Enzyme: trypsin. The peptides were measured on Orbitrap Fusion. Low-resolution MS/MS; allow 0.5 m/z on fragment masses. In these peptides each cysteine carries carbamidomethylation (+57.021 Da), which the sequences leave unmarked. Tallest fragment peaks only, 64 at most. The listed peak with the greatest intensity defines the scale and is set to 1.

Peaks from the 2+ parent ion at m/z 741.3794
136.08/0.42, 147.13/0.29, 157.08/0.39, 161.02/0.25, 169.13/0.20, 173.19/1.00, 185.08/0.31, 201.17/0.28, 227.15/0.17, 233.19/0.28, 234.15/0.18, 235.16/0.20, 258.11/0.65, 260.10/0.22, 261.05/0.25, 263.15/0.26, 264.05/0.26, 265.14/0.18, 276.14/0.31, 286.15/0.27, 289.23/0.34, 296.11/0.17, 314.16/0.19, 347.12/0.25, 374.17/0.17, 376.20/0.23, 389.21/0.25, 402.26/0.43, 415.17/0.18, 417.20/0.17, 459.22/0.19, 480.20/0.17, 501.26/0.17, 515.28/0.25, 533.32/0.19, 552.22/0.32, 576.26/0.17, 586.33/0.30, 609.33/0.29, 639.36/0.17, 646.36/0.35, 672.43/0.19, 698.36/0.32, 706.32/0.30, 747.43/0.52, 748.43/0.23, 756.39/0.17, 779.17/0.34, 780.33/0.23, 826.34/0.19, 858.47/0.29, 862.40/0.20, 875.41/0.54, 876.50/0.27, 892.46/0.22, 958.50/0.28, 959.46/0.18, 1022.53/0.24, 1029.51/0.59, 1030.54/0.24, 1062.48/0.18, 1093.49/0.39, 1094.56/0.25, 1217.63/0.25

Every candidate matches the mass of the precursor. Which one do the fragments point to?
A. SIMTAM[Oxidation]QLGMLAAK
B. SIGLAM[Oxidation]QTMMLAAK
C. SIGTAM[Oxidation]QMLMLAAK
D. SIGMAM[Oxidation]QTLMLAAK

Option D. Matching the b and y ions to the spectrum gives 8 for A, 6 for B, 8 for C and 13 for D.

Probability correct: 99%
Fragment annotation: [(147.13, "y1"), (289.23, "y3"), (402.26, "y4"), (533.32, "y5"), (646.36, "y6"), (747.43, "y7"), (374.17, "y7^2"), (875.41, "y8"), (1022.53, "y9"), (1093.49, "y10"), (201.17, "b2"), (258.11, "b3"), (389.21, "b4"), (515.28, "y5-H2O"), (858.47, "y8-NH3"), (1062.48, "b10-H2O"), (173.19, "a2"), (748.43, "y7 M+1"), (876.50, "y8 M+1"), (1094.56, "y10 M+1")]